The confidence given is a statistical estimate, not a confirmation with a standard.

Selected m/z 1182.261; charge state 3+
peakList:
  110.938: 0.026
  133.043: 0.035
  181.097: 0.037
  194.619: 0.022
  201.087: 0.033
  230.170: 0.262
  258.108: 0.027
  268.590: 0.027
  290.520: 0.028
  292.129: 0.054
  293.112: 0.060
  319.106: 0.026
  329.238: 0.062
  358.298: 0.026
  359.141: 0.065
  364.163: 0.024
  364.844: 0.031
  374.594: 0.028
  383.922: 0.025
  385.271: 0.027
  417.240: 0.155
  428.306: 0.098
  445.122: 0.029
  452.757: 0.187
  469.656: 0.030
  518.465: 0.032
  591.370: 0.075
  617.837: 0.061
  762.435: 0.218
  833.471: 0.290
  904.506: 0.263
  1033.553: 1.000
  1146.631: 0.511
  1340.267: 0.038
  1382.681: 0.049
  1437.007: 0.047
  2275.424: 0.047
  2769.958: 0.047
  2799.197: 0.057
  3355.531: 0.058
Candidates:
1. (+229.16)-VVYGGGAAEISC(+57.02)ALAVSQEADK(+229.16)C(+57.02)PTLEQY (fairly confident, 90%)
Formula: C148[13C]8H248N36[15N]2O51S2
Calculated monoisotopic mass: 3543.7631 Da
Intensity explained: 74%
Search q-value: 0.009
Source protein: T-complex protein 1 subunit epsilon (CCT5, P48643)
Organism: Homo sapiens
Neutral mass: 3543.761 Da
Order not fixed by the main ion series: S11-A20, D21-Y29
Peak labels: y9+ 1382.68; b1+ 329.24; b2+ 428.31; b3+ 591.37; b6+ 762.44; b7+ 833.47; b8+ 904.51; b9+ 1033.55; b10+ 1146.63; y2-H2O+ 292.13; y2-NH3+ 293.11; int. AE 201.09; int. QE 258.11; int. SC(+57.02)A 319.11; int. C(+57.02)PT 359.14; imm C(cam) 133.04; cleaved tag 230.17

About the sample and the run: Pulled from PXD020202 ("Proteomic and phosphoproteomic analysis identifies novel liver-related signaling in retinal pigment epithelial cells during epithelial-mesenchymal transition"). The origin of the sample is Homo sapiens. Conditions of this sample: strain: hiPSC-derived retinal pigment epithelium (from IMR-90 fibroblast iPSCs); material: cells. The sample was digested using trypsin. Instrument: Q Exactive. Fragment peaks have been charge-reduced to 1+ wherever their charge could be determined.